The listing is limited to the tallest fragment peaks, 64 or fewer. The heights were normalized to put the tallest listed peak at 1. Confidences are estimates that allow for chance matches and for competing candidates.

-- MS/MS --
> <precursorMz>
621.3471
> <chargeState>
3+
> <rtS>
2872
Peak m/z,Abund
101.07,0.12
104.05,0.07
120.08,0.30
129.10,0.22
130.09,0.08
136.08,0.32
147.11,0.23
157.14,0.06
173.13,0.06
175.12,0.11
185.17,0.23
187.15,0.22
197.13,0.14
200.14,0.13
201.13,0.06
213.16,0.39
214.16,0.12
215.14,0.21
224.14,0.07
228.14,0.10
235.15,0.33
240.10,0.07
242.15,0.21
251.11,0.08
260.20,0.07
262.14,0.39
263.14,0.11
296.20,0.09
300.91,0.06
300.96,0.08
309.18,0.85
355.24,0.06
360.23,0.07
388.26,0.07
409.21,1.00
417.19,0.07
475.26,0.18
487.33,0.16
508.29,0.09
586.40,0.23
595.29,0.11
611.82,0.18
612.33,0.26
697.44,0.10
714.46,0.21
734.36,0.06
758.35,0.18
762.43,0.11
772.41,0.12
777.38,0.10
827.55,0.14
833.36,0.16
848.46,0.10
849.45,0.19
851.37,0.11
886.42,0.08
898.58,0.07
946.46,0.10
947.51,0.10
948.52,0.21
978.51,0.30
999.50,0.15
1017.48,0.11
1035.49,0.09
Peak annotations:
y1: 147.11
y2: 260.20
y3: 388.26
y4: 487.33
y5: 586.40
y6: 714.46
y7: 827.55
y8: 898.58
b7: 851.37
b9: 1035.49
y1-H2O: 129.10
y1-NH3: 130.09
y6-NH3: 697.44
b2-H2O: 240.10
b7-H2O: 833.36
b7-H2O 2+: 417.19
b8-H2O: 946.46
b9-H2O: 1017.48
imm(Q): 101.07
Leading candidate: EQQQHAEIALQVVQIK, very likely
Mods: none; Chemical formula: C81H136N24O26; Theoretical neutral mass: 1861.0058 Da; Precursor error: +7.4 ppm; Backbone bonds with an ion: 9 of 15; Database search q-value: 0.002; Precursor neutral mass: 1861.019 Da

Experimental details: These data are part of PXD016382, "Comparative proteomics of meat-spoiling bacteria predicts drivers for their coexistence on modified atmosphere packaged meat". Sample conditions: material: bacterial cells; medium: meat simulation medium; time: exponential growth phase. Proteins were digested with trypsin. Acquired on Q Exactive HF-X with HCD.